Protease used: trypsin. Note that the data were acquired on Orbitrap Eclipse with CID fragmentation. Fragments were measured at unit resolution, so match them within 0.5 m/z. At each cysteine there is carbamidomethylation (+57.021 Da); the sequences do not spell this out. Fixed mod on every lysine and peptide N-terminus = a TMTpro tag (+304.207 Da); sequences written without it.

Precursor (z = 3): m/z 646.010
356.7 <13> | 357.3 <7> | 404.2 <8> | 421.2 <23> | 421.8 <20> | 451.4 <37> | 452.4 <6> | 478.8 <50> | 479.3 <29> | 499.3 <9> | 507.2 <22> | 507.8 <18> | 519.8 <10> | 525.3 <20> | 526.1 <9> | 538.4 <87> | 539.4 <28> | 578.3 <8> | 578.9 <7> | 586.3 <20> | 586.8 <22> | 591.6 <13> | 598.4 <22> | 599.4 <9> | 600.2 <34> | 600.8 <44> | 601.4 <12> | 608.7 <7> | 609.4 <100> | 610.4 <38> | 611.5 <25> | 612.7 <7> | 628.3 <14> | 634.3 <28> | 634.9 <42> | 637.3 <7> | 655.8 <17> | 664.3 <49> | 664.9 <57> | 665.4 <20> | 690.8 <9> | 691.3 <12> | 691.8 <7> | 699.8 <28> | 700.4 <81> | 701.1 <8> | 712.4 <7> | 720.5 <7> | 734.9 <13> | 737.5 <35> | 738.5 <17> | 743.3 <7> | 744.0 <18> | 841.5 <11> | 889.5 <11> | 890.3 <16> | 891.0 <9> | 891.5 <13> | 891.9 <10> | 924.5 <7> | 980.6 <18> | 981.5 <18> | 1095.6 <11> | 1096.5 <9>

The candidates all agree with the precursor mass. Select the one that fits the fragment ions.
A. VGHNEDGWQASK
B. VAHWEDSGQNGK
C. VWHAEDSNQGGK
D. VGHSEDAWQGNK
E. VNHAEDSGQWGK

Final answer: A, VGHNEDGWQASK. Matched b and y ions: 19 for A, 4 for B, 3 for C, 5 for D and 4 for E.

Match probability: 99%
Assignments:
356.7: b(4)(2+)
404.2: b(1)
421.2: b(5)(2+)
451.4: y(1)
452.4: y(1)+i
478.8: b(6)(2+)
507.2: b(7)(2+)
538.4: y(2)
539.4: y(2)+i
598.4: b(3)
599.4: b(3)+i
600.8: b(8)(2+)
609.4: y(3)
610.4: y(3)+i
664.3: b(9)(2+)
690.8: b(10)-H2O(2+)
699.8: b(10)(2+)
712.4: b(4)
720.5: y(4)-NH3
737.5: y(4)
743.3: b(11)(2+)
841.5: b(5)
980.6: y(6)
1095.6: y(7)
1096.5: y(7)+i